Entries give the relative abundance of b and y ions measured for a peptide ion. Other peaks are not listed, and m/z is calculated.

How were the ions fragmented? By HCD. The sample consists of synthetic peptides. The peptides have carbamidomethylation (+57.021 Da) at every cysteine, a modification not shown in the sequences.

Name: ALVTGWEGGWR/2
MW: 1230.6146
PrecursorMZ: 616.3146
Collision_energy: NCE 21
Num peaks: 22
175.12 65 y1
185.13 539 b2
284.20 381 b3
361.20 32 y2
385.24 239 b4
395.69 21 y6^2
418.22 30 y3
442.27 75 b5
474.72 123 y8^2
475.24 229 y4
524.25 736 y9^2
580.80 53 y10^2
604.28 225 y5
628.35 92 b6
757.39 63 b7
790.36 217 y6
814.41 16 b8
847.38 577 y7
871.43 14 b9
948.43 999 y8
1047.50 303 y9
1057.51 11 b10

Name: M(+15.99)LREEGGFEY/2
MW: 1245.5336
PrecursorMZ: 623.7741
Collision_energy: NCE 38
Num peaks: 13
182.08 752 y1
261.13 23 b2
311.12 24 y2
366.67 39 b6^2
395.18 18 b7^2
417.23 37 b3
546.27 39 b4
675.31 117 b5
732.33 88 b6
789.36 999 b7
936.42 443 b8
986.42 27 y8
1065.47 165 b9

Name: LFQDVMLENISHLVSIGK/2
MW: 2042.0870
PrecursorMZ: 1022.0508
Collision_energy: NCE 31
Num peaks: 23
147.11 164 y1
204.13 661 y2
261.16 487 b2
317.22 132 y3
389.22 338 b3
404.25 999 y4
503.32 274 y5
504.25 748 b4
603.31 457 b5
616.40 364 y6
734.35 342 b6
753.46 115 y7
770.43 79 y14^2
827.95 102 y15^2
840.49 576 y8
891.97 273 y16^2
953.58 146 y9
965.51 131 y17^2
1067.62 481 y10
1196.66 679 y11
1309.75 825 y12
1440.79 749 y13
1654.88 120 y15